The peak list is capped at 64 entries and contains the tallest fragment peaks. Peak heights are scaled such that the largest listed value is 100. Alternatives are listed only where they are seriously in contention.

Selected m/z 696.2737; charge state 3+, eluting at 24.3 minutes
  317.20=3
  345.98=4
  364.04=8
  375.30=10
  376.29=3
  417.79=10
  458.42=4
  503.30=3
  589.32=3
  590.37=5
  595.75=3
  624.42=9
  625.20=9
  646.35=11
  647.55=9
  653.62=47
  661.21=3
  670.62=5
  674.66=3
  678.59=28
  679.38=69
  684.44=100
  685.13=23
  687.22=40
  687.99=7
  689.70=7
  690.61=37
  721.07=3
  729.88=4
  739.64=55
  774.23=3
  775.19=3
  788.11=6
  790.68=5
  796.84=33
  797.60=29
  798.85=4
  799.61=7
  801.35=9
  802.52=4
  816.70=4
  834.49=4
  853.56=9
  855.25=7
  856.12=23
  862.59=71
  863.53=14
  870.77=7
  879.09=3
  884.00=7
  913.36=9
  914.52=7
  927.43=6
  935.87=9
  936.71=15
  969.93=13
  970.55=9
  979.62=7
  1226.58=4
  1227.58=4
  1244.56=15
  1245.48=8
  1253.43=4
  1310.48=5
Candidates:
* (+42.01)-SSFMDPMHYDGMGMSHSK	confident, 99%
Calculated monoisotopic mass: 2085.8053 Da; From protein: Reflectin-like protein B1 (D3UA45); Precursor neutral mass: 2085.799 Da
Fragment matches: 364.04 -> b3, 417.79 -> y8++, 458.42 -> y4, 589.32 -> y5, 624.42 -> y16+++, 625.20 -> y11++, 646.35 -> y6, 653.62 -> y17+++, 739.64 -> y13++, 796.84 -> y14++, 834.49 -> y8, 853.56 -> y15-H2O++, 862.59 -> y15++, 935.87 -> y16++, 970.55 -> y17-H2O++ or b17++, 979.62 -> y17++, 1253.43 -> b10, 1310.48 -> b11

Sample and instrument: The analysed material came from Doryteuthis pealeii. Chromatophore cells lysed in sample buffer and separated by SDS-PAGE; lanes cut into bands, reduced, alkylated and digested in gel with trypsin. Nano-LC on a PepMap C18 column, LTQ Orbitrap XL, data-dependent CID MS/MS in the ion trap. Sample details: extract: SDS-PAGE in-gel tryptic digest. The peptides result from digestion with trypsin. Precursors were fragmented using CID. Expect fragment mass errors of up to 0.5 m/z.